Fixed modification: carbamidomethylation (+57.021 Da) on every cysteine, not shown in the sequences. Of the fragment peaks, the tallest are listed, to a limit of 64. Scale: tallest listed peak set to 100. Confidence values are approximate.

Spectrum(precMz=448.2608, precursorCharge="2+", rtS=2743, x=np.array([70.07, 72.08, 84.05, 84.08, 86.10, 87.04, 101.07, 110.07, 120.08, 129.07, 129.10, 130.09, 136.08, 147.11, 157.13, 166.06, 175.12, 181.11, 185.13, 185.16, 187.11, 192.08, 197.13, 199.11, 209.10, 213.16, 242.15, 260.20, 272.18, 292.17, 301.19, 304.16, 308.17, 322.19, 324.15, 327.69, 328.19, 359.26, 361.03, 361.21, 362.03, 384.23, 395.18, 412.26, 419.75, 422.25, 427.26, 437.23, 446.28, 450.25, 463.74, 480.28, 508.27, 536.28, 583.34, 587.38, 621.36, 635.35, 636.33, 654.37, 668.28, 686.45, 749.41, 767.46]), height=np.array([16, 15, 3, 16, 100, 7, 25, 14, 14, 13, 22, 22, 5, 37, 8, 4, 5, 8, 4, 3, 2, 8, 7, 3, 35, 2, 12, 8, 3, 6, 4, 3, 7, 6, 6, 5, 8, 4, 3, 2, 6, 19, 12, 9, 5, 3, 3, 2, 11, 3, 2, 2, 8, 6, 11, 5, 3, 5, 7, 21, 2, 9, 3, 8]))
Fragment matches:
84.08  immonium K-NH3
86.10  immonium L/I
101.07  a2
110.07  immonium H
129.07  b2
129.10  y1-H2O
130.09  y1-NH3
147.11  y1
157.13  int(AL-CO)
185.13  int(AL)
242.15  b3
260.20  y2
292.17  y4 2+
322.19  int(LAH)
324.15  int(HW)
327.69  y5 2+
384.23  y6 2+
395.18  int(AHW)
419.75  y7 2+
422.25  a5
437.23  int(HWI)
446.28  y3
450.25  b5
508.27  int(LAHW)
583.34  y4
636.33  b6
654.37  y5
749.41  b7
767.46  y6
Rank 1: GALAHWIK
Confidence: 0.99
Modifications: none
Chemical formula: C43H66N12O9
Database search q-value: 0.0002
From protein: Uptake hydrogenase large subunit (EHO51_17480, A0A3G8MAN2)
Position in protein: 536-543
Order taken from the database: none
Likely interfering peptide: AHVLDVLK (2+, m/z 447.77): b2 209.10, b3 308.17, y3 359.26, b5 536.28, y5 587.38, b6 635.35, y6 686.45

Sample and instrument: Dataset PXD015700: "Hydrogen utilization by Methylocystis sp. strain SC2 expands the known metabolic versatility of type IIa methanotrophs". Species sampled: Methylocystis hydrogenophila. Experimental condition: strain: SC2; material: cells. Proteins were cut into peptides with trypsin. Analysis was carried out on Q Exactive.